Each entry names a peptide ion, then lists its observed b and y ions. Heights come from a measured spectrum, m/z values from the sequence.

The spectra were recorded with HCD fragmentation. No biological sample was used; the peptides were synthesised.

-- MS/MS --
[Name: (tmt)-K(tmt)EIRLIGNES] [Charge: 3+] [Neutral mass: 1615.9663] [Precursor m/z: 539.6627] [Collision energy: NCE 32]
Product m/z	Relative	label
106.0499	392	y_1
235.0925	71	y_2
294.2177	178	b_1++
358.7390	535	b_2++
415.2810	107	b_3++
493.3316	250	b_4++
549.8736	107	b_5++
606.4156	143	b_6++
634.9264	214	b_7++
691.9478	999	b_8++
756.4691	571	b_9++
788.4261	36	y_7
901.5101	214	y_8
1030.5527	107	y_9

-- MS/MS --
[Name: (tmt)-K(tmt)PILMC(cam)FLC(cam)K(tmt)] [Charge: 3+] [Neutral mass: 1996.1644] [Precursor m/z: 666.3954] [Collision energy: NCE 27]
Product m/z	Relative	label
268.6568	70	y_2++
294.2177	280	b_1++
325.1989	40	y_3++
376.2757	430	y_1
398.7331	90	y_4++
399.2861	230	b_3++
455.8281	559	b_4++
478.7484	140	y_5++
521.3484	669	b_5++
536.3064	879	y_2
544.2686	70	y_6++
587.4281	170	b_1
601.3637	889	b_6++
649.3904	649	y_3
674.8979	999	b_7++
705.8791	200	y_9++
731.4399	839	b_8++
796.4589	270	y_4
811.4553	90	b_9++
910.6490	50	b_4
956.4895	220	y_5
1041.6895	50	b_5
1087.5300	90	y_6
1201.7201	30	b_6
1410.7509	40	y_9

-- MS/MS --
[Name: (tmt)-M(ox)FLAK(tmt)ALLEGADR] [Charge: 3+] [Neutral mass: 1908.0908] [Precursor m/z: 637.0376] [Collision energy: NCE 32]
Product m/z	Relative	label
175.1190	40	y_1
418.2045	20	y_4
637.3581	999	b_3
746.4541	20	b_9++
766.9536	10	y_12++
867.9969	30	b_12++

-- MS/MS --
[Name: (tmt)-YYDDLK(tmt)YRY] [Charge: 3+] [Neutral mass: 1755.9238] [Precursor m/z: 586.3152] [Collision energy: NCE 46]
Product m/z	Relative	label
182.0812	70	y_1
338.1823	140	y_2
393.2336	420	b_1
486.2974	60	y_5++
501.2456	80	y_3
543.8109	90	y_6++
556.2969	210	b_2
628.8500	100	b_6++
671.3238	539	b_3
786.3508	999	b_4
899.4348	170	b_5
971.5876	80	y_5
1201.6415	120	y_7

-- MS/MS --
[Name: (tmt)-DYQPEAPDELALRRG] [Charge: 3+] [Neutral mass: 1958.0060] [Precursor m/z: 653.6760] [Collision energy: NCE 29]
Product m/z	Relative	label
194.6244	10	y_3++
232.1404	42	y_2
251.1664	10	y_4++
286.6850	21	y_5++
343.2270	250	y_6++
345.1971	156	b_1
407.7483	999	y_7++
465.2618	10	y_8++
508.2605	94	b_2
513.7881	219	y_9++
549.3067	718	y_10++
572.3627	10	y_5
613.8280	21	y_11++
636.3190	572	b_3
662.3544	177	y_12++
685.4468	10	y_6
726.3837	21	y_13++
807.9153	125	y_14++
814.4894	21	y_7
862.4144	198	b_5
864.4437	21	b_13++
929.5163	10	y_8
933.4515	104	b_6
1026.5691	31	y_9
1097.6062	10	y_10
1145.5312	94	b_8
1274.5739	21	b_9
1323.7015	10	y_12

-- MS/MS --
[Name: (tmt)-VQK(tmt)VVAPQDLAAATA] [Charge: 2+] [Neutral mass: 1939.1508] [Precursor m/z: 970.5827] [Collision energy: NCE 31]
Product m/z	Relative	label
191.1026	60	y_2
262.1397	20	y_3
329.2386	70	b_1
590.8945	20	b_7++
654.9238	120	b_8++
712.4373	999	b_9++
768.9793	569	b_10++
804.4979	889	b_11++
814.5551	70	b_3
840.0164	869	b_12++
857.4363	60	y_9
875.5350	410	b_13++
913.6235	100	b_4
926.0588	100	b_14++
928.4734	20	y_10
1012.6919	230	b_5
1083.7290	320	b_6
1308.8403	20	b_8
1423.8673	40	b_9
1536.9514	20	b_10
1607.9885	20	b_11

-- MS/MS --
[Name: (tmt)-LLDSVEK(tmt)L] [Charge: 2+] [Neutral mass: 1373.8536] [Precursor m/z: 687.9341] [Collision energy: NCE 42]
Product m/z	Relative	label
343.2543	849	b_1
456.3383	240	b_2
489.3598	470	y_2
571.3653	999	b_3
618.4024	330	y_3
658.3973	420	b_4
717.4708	80	y_4
757.4657	260	b_5
804.5028	529	y_5
886.5083	300	b_6
919.5298	260	y_6
1032.6139	280	y_7

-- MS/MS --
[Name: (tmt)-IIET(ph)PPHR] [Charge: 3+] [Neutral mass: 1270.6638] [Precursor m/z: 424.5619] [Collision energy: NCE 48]
Product m/z	Relative	label
175.1190	539	y_1
205.1190	20	y_3++
312.1779	120	y_2
343.2543	999	b_1
409.2306	390	y_3
456.3383	360	b_2
506.2834	90	y_4
585.3809	80	b_3

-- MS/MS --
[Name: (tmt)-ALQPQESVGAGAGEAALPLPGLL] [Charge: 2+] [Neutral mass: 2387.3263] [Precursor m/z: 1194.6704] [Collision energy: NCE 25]
Product m/z	Relative	label
245.1860	30	y_2
302.2074	20	y_3
399.2602	999	y_4
414.2914	10	b_2
512.3442	20	y_5
542.3500	100	b_3
609.3970	470	y_6
722.4811	90	y_7
767.4613	20	b_5
896.5039	40	b_6
983.5359	20	b_7
1082.6044	100	b_8
1139.6259	20	b_9
1210.6630	70	b_10
1267.6843	20	b_11
1338.7214	40	b_12
1524.7855	20	b_14
1595.8226	30	b_15
1666.8597	60	b_16
1779.9438	150	b_17
1990.0807	40	b_19

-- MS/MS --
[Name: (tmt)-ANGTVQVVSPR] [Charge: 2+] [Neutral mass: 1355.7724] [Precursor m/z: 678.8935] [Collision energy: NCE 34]
Product m/z	Relative	label
272.1717	500	y_2
301.2073	999	b_1
557.3406	500	y_5
672.3878	500	b_5

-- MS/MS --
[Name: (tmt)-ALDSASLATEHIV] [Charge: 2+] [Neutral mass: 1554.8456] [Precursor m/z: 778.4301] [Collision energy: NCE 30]
Product m/z	Relative	label
231.1703	30	y_2
301.2073	40	b_1
368.2292	210	y_3
414.2914	40	b_2
497.2718	30	y_4
529.3184	160	b_3
598.3195	30	y_5
616.3503	20	b_4
663.3486	999	b_11++
669.3566	30	y_6
687.3875	60	b_5
719.8906	370	b_12++
774.4195	170	b_6
869.4727	40	y_8
887.5035	130	b_7
958.5406	190	b_8
1027.5419	30	y_10
1059.5884	120	b_9
1188.6310	450	b_10

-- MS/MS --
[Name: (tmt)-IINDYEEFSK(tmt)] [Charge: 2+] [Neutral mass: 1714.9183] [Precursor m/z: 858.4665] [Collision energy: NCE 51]
Product m/z	Relative	label
343.2543	999	b_1
376.2757	190	y_1
456.3383	200	b_2
463.3078	140	y_2
570.3813	130	b_3
610.3762	60	y_3
685.4082	410	b_4
739.4188	20	y_4
848.4716	30	b_5
977.5141	20	b_6